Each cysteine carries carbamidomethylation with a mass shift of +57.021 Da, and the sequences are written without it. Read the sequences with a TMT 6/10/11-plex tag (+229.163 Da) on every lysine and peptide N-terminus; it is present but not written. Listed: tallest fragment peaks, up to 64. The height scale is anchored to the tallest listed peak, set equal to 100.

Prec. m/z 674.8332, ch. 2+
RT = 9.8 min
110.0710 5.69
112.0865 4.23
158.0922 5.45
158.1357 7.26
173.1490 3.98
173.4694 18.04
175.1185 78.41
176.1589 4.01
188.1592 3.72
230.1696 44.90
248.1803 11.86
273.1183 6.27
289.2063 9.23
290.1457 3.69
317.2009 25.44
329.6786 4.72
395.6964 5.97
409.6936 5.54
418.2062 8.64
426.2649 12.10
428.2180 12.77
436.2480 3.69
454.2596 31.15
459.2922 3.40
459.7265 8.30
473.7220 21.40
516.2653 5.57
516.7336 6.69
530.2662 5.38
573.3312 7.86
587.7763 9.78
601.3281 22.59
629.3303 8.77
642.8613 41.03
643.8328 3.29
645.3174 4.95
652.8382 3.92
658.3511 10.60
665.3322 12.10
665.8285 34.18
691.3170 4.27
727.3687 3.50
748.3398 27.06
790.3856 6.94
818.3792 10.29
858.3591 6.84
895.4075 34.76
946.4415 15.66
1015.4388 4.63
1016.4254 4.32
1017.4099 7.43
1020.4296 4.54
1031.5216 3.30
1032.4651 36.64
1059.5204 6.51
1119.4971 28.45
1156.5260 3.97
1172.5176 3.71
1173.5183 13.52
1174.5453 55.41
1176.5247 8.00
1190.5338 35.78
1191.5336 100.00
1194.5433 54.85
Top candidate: SHFGCQIDR
Conf.: 99%
Next best: none found
Modifications: only the fixed ones
Elemental formula: C54[13C]4H90N17[15N]O17S
Precursor mass error: -2.8 ppm
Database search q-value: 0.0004
Source protein: Uncharacterized protein (CTHT_0005950, G0RYA0)
Protein positions: 83-91
Organism: Chaetomium thermophilum
Order taken from the database: none
Peak labels:
110.0710  imm H
112.0865  imm R-NH3
158.0922  y1-NH3
175.1185  y1
230.1696  cleaved tag
273.1183  y2-NH3
289.2063  a1
290.1457  y2
317.2009  b1
329.6786  b4²⁺
409.6936  b5²⁺
426.2649  a2
436.2480  b2-H2O
454.2596  b2
473.7220  b6²⁺
516.7336  y8²⁺
530.2662  b7²⁺
573.3312  a3
587.7763  b8²⁺
601.3281  b3
658.3511  b4
665.8285  precursor-H2O²⁺
691.3170  y5
748.3398  y6
790.3856  a5
818.3792  b5
895.4075  y7
946.4415  b6
1015.4388  y8-NH3
1031.5216  a7
1032.4651  y8
1059.5204  b7
1174.5453  b8

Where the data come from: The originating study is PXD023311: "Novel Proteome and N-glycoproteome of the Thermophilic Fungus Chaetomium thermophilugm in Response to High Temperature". Sample from Thermochaetoides thermophila. Experimental condition: strain: CGMCC 3.17990; material: mycelium; medium: CCM medium; time: 3 days growth; temperature: 30, 50 and 55 °C mixed in one TMT set; fraction: 2. Digestion: trypsin. Peptides were fragmented with HCD and the spectra were recorded on Q Exactive Plus.